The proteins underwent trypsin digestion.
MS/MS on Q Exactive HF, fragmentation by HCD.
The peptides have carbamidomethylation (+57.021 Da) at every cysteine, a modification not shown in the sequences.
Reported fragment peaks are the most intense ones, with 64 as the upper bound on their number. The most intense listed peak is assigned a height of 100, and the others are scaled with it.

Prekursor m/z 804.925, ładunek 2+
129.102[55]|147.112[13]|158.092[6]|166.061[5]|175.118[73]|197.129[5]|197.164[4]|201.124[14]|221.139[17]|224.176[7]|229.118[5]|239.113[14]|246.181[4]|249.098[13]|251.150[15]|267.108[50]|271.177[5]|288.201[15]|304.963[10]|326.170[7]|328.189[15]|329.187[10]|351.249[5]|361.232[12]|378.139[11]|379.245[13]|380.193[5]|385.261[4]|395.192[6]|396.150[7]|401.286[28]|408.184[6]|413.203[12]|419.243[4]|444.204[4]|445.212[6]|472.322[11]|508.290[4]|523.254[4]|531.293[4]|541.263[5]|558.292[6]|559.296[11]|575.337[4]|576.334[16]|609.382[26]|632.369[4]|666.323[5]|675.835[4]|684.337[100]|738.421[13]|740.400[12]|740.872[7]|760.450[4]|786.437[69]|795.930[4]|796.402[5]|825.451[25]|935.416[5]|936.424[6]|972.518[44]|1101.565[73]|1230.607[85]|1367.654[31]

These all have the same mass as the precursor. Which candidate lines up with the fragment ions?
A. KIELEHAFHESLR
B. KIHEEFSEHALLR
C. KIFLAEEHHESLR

Best fit: B
Matched fragment ions of the b and y series: 5 for A, 15 for B and 5 for C.

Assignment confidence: very high
Peak identities:
y1 175.12
y2 288.20
y3 401.29
y4 472.32
y5 609.38
y6 738.42
y7 825.45
y8 972.52
y9 1101.57
y10 1230.61
y11 1367.65
y11++ 684.34
y12++ 740.87
b3 379.25
b4 508.29
y1-NH3 158.09
y2-NH3 271.18
b2-H2O 224.18
b3-H2O 361.23
a3 351.25
precursor-NH3++ 796.40
HE-CO internal 239.11
HE-H2O internal 249.10
IH internal 251.15
HE internal 267.11
HEE-H2O internal 378.14
IHE internal 380.19
HEE internal 396.15